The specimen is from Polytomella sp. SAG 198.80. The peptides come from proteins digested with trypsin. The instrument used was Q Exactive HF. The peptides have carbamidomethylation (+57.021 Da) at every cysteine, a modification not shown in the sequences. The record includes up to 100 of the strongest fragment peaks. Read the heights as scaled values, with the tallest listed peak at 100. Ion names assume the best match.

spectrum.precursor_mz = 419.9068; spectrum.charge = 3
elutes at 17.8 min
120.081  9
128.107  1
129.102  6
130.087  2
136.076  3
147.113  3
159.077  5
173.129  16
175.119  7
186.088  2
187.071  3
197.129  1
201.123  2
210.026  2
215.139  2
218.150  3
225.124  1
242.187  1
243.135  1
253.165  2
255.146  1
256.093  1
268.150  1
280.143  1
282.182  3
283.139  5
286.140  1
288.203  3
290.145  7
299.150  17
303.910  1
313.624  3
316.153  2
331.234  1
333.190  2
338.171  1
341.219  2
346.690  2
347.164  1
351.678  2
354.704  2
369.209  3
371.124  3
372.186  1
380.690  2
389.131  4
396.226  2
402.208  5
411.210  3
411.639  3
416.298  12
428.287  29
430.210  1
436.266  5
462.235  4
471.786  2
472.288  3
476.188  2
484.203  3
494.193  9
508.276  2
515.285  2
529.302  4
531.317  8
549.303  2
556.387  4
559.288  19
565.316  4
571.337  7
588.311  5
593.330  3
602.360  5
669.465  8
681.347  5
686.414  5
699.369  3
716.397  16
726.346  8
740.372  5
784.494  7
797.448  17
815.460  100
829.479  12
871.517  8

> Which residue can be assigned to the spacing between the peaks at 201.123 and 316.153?
The observed gap, 115.030, agrees with the residue mass of aspartate (D), 115.027.

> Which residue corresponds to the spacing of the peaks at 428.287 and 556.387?
The match is lysine (K): gap 128.100, residue mass 128.095.

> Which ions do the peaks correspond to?
y1 +K at 147.113, y2 +A at 218.150, y3 +L at 331.234, y4 +P at 428.287, y5 +K at 556.387, y6 +L at 669.465, y7 +D at 784.494, y8++ +S at 436.266, y9++ +A at 471.786, y10++ +D at 529.302, b2 +SI at 201.123, b3 +D at 316.153, y1-H2O at 129.102, y1-NH3 at 130.087, a2 at 173.129

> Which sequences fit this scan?
SIDASDLKPLAK (99%)

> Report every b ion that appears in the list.
b2 and b3.

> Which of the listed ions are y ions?
y1, y2, y3, y4, y5, y6, y7, y8, y9 and y10.

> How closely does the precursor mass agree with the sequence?
The mass error is +0.8 ppm, as the calculated m/z is 419.9065.